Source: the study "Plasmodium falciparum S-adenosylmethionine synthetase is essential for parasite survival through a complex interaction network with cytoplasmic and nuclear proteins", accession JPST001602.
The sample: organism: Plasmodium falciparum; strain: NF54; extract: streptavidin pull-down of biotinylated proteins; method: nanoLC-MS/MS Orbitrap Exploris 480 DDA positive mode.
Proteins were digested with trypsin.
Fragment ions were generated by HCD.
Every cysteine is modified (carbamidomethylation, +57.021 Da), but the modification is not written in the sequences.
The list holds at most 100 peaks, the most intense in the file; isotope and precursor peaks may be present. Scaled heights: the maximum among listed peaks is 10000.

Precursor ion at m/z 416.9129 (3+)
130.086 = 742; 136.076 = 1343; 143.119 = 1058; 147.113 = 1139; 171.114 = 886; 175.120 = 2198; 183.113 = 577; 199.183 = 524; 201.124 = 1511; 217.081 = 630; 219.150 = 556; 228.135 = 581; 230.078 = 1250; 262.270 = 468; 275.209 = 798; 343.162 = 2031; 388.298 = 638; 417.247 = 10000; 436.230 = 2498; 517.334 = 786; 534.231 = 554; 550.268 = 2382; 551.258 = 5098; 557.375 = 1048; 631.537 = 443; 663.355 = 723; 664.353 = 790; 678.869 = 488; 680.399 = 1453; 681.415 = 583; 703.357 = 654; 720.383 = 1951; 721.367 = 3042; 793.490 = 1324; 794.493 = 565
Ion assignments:
- y(1)-NH3, 130.086
- Imm-Y, 136.076
- y(1), 147.113
- b(2), 228.135
- y(2), 275.209
- b(3), 343.162
- y(4), 517.334
- y(5), 680.399
- y(6), 793.490
- y(6) isotope, 794.493
Putative peptide: INDIIYEIKK
Estimated confidence: firm, 99%
Precursor mass error: +3.5 ppm; Share of listed intensity explained: 21%; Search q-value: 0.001; Order taken from the database: I1-N2, E7-I8